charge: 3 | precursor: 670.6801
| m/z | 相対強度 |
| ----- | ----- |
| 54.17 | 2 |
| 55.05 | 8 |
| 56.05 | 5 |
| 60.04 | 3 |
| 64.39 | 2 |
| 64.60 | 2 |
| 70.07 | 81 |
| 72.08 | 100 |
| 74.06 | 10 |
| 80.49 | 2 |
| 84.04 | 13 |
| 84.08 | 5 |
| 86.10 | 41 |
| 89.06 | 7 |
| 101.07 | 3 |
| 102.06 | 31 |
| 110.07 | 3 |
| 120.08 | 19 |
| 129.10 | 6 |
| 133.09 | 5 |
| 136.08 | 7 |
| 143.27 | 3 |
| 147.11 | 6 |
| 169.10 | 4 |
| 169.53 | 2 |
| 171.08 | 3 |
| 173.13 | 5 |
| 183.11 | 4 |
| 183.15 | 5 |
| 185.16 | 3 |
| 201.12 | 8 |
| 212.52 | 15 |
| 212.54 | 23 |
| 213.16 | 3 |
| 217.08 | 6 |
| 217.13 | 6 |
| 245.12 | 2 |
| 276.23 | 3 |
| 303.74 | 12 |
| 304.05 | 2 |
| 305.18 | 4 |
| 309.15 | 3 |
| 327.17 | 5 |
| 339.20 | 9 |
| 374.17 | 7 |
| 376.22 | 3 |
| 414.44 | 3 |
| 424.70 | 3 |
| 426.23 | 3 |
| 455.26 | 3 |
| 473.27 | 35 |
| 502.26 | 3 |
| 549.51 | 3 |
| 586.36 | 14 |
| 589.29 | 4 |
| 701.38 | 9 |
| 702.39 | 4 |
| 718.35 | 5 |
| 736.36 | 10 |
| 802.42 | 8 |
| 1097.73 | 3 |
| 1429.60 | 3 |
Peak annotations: y1+ +K (147.11); y1++ (74.06); y3+ +GT (305.18); y4+ +A (376.22); y5+ +P (473.27); y6+ +L (586.36); y7+ +D (701.38); y8+ +T (802.42); b4+ (502.26); b5+ +S (589.29); b6+ +F (736.36); y1-H2O+ (129.10); y5-H2O+ (455.26); b6-H2O+ (718.35); PA internal (169.10); VT-CO internal (173.13); VT-H2O internal (183.11); VT internal (201.12); TD internal (217.08); PAGT internal (327.17); PIQ internal (339.20); PFE internal (374.17); immonium S (60.04); immonium P (70.07); immonium V (72.08); immonium E-H2O (84.04); immonium K-NH3 (84.08); immonium L/I (86.10); immonium Q (101.07); immonium E (102.06); immonium F (120.08); immonium Y (136.08)
First choice: YPIQSFPFEVTDLPAGTK (99%)
Modified residues: none | Chemical formula: C95H140N20O28 | Theoretical neutral mass: 2009.0146 Da | Mass error: +1.9 ppm | Intensity explained: 77% | Precursor neutral mass: 2009.018 Da

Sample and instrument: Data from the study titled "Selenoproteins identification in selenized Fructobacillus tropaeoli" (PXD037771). The specimen is from Fructobacillus tropaeoli. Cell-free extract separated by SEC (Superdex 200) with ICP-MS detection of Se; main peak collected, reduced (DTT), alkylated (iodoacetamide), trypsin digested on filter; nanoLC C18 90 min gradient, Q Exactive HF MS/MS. The sample: strain: CRL 2034; material: cell-free extract; medium: MRSf; time: 24 h growth; extract: size-exclusion chromatography selenium peak fraction, trypsin digest. The digesting enzyme was trypsin. These are HCD spectra acquired on Q Exactive HF.